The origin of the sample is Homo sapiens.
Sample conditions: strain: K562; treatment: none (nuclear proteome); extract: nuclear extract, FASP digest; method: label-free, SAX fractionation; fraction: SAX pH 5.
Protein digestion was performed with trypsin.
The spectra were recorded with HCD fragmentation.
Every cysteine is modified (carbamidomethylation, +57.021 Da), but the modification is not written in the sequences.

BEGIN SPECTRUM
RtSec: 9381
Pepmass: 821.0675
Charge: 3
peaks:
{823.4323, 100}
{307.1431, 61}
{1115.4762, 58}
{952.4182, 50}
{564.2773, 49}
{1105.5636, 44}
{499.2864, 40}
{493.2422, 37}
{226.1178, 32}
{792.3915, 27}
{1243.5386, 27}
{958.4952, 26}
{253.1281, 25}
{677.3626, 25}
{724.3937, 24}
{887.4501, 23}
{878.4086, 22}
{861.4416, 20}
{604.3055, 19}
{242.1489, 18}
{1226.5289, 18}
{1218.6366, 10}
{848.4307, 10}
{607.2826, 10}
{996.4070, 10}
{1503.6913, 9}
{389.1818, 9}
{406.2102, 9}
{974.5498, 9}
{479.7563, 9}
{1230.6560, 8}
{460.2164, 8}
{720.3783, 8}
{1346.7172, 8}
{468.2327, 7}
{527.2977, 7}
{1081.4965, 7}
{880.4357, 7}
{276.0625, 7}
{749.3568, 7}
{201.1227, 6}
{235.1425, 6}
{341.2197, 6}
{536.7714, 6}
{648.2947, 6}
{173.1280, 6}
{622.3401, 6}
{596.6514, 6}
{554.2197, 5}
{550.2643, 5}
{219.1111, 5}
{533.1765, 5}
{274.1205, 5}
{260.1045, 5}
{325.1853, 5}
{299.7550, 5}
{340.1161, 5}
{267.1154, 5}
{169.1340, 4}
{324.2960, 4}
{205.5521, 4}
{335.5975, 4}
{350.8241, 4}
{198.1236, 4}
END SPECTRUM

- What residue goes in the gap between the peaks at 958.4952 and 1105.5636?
  A gap of 147.0684 fits phenylalanine (F), residue mass 147.0684.

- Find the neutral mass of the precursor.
  Evaluating 3 × (m/z − 1.00728) gives 2460.181 Da.

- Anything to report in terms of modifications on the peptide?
  Yes, it is modified: deamidation on N3.

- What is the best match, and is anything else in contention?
  KVN(deam)GVPQYAFLQYCDIASVCK
Estimated confidence: very strong

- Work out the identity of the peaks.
  y2	307.1431
y9	1115.4762
y8	952.4182
y5	564.2773
b10	1105.5636
b5	499.2864
y4	493.2422
int PQ	226.1178
y7	792.3915
y10	1243.5386
b9	958.4952
y6	677.3626
b7	724.3937
b8	887.4501
int LQ	242.1489
y10-NH3	1226.5289
b11	1218.6366
int PQYAF	607.2826
y12	1503.6913
y3-NH3	389.1818
y3	406.2102
b9++	479.7563
int PQYA	460.2164
b12	1346.7172
int CD	276.0625
int AF	219.1111
int VC	260.1045
b3-H2O	325.1853
int PQ-CO	198.1236

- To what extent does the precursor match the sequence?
  The calculated m/z equals 821.0679; accordingly, the error equals -0.4 ppm.

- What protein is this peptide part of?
  Msx2-interacting protein (SPEN, Q96T58), residues 471 to 491.

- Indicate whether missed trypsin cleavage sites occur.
  The number of missed sites is 1: after K1.